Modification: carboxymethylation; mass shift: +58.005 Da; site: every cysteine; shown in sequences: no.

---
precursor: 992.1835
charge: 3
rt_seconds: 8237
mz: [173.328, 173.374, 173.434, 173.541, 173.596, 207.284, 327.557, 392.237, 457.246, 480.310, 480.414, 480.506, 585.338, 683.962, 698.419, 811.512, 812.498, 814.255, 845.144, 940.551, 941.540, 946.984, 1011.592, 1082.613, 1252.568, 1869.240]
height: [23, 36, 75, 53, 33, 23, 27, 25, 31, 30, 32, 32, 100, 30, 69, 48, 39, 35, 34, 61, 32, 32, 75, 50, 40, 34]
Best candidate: GLSQADPSLDPTSPAVENLAAEILPAELR (prob. 90%)
Matched intensity: 43%
Bond coverage: 7 of 28
Precursor neutral mass: 2973.529 Da
Order not fixed by the main ion series: G1-A5, D6-L19, P25-R29
Peak assignments:
585.338	y5
1011.592	y9
698.419	y6
940.551	y8
1082.613	y10
811.512	y7
1252.568	b13-NH3
457.246	b5

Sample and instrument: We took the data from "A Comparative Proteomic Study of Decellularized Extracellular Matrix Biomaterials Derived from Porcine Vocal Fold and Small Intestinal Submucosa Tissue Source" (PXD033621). Source organism: Sus scrofa. The digesting enzyme was trypsin. Spectra from Orbitrap Fusion.